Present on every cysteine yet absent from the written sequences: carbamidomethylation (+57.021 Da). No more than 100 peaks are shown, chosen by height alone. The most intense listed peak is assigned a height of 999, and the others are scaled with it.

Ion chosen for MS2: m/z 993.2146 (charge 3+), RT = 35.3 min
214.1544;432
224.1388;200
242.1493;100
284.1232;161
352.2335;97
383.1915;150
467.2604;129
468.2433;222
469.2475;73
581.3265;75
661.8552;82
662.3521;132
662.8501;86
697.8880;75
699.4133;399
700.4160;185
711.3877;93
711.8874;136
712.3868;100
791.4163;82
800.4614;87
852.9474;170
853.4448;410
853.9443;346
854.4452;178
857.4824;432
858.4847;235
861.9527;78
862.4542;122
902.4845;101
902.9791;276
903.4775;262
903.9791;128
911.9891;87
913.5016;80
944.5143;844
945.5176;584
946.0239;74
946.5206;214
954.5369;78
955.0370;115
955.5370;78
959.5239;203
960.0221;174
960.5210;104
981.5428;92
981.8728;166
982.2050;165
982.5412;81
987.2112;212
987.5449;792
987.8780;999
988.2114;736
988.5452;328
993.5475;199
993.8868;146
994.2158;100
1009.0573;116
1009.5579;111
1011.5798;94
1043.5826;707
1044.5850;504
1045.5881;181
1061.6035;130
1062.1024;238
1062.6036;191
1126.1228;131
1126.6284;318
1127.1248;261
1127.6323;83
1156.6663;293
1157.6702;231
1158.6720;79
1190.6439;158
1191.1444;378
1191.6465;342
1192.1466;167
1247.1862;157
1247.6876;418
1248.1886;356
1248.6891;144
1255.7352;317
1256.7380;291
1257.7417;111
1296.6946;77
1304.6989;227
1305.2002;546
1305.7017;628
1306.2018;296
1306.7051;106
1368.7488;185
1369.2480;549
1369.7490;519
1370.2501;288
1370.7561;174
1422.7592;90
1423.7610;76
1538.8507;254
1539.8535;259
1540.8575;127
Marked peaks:
y6: 699.4133
y7: 800.4614
y8: 857.4824
y9: 944.5143
y10: 1043.5826
y11: 1156.6663
y12: 1255.7352
y15: 1538.8507
y18++: 954.5369
y20++: 1061.6035
y21++: 1126.1228
y22++: 1190.6439
y23++: 1247.1862
y24++: 1304.6989
y25++: 1368.7488
b2: 242.1493
b15++: 861.9527
b2-H2O: 224.1388
b3-H2O: 352.2335
b4-H2O: 467.2604
b4-NH3: 468.2433
b5-NH3: 581.3265
b11-H2O++: 661.8552
b11-NH3++: 662.3521
b12-NH3: 1422.7592
b12-H2O++: 711.3877
b12-NH3++: 711.8874
b15-H2O++: 852.9474
b15-NH3++: 853.4448
b16-H2O++: 902.4845
b16-NH3++: 902.9791
b17-NH3++: 959.5239
b18-NH3++: 1009.0573
a2: 214.1544
precursor-H2O+++: 987.2112
precursor-NH3+++: 987.5449
internal PAD: 284.1232
internal VPAD: 383.1915
b4-NH3 isotope: 469.2475
b11-NH3++ isotope: 662.8501
y6 isotope: 700.4160
b12-NH3++ isotope: 712.3868
b15-NH3++ isotope: 853.9443
b15-NH3++ 2nd isotope: 854.4452
y8 isotope: 858.4847
b15++ isotope: 862.4542
b16-NH3++ isotope: 903.4775
b16-NH3++ 2nd isotope: 903.9791
y9 isotope: 945.5176
y9 2nd isotope: 946.5206
y18++ isotope: 955.0370
y18++ 2nd isotope: 955.5370
b17-NH3++ isotope: 960.0221
b17-NH3++ 2nd isotope: 960.5210
precursor-NH3+++ isotope: 987.8780
precursor-NH3+++ 2nd isotope: 988.2114
precursor-NH3+++ 3rd isotope: 988.5452
b18-NH3++ isotope: 1009.5579
y10 isotope: 1044.5850
y10 2nd isotope: 1045.5881
y20++ isotope: 1062.1024
y20++ 2nd isotope: 1062.6036
y21++ isotope: 1126.6284
y21++ 2nd isotope: 1127.1248
y21++ 3rd isotope: 1127.6323
y11 isotope: 1157.6702
y11 2nd isotope: 1158.6720
y22++ isotope: 1191.1444
y22++ 2nd isotope: 1191.6465
y22++ 3rd isotope: 1192.1466
y23++ isotope: 1247.6876
y23++ 2nd isotope: 1248.1886
y23++ 3rd isotope: 1248.6891
y12 isotope: 1256.7380
y12 2nd isotope: 1257.7417
y24++ isotope: 1305.2002
y24++ 2nd isotope: 1305.7017
y24++ 3rd isotope: 1306.2018
y25++ isotope: 1369.2480
y25++ 2nd isotope: 1369.7490
y25++ 3rd isotope: 1370.2501
b12-NH3 isotope: 1423.7610
y15 isotope: 1539.8535
y15 2nd isotope: 1540.8575
Leading candidate: QIKDLEETLNRVPADVIVSGTPINISR, near certain, 99%
Modifications: none
Molecular formula: C129H221N37O43
Calculated monoisotopic mass: 2976.6244 Da
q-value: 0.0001
Protein: CobW/HypB/UreG nucleotide-binding domain-containing protein (COPRO5265_1089, B5Y9F3)
Location: 379-405
Taxon: Coprothermobacter proteolyticus
Order not shown by the fragments: Q1-I2, T8-L9, N10-V12, P13-D15, P22-R27

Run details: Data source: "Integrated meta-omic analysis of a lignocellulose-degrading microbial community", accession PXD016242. Sample conditions: organism: SEM1b microbial consortium (Ruminiclostridium thermocellum, Coprothermobacter proteolyticus, Methanothermobacter thermautotrophicus and others); material: cells from culture; medium: spruce cellulose medium; time: 18 h. The protease here was trypsin. Recorded with HCD fragmentation (instrument: Q Exactive).